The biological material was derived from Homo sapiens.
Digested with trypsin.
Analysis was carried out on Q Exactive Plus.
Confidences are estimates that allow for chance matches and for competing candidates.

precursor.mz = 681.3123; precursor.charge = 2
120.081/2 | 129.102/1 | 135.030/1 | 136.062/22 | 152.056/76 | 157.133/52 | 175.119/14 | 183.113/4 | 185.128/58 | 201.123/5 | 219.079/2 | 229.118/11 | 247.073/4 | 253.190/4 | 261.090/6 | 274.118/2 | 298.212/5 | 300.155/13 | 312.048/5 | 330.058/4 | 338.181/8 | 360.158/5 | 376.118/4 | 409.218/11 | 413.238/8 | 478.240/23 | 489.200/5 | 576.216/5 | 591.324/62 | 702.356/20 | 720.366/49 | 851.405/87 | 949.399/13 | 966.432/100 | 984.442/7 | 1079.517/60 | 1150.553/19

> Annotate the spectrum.
175.12 y1 +R
338.18 y2 +Y
409.22 y3 +A
576.22 y4 +S(ph)
185.13 b2 +LA
298.21 b3 +L
413.24 b4 +D
478.24 y4-H3PO4
591.32 y5-H3PO4
720.37 y6-H3PO4
851.41 y7-H3PO4
966.43 y8-H3PO4
1079.52 y9-H3PO4
1150.55 y10-H3PO4
157.13 a2
201.12 int. LD-CO
219.08 int. DM-CO
229.12 int. LD
247.07 int. DM
261.09 int. ME
300.16 int. ALD
360.16 int. LDM
376.12 int. DME
489.20 int. LDME

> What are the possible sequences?
LALDMEIS(ph)AYR
Est. probability: 0.99

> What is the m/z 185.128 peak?
m/z 185.128 is b2: the first 2 residues (LA), charge 1+.

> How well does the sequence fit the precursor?
Calculation gives m/z 681.3122, hence an error of +0.2 ppm.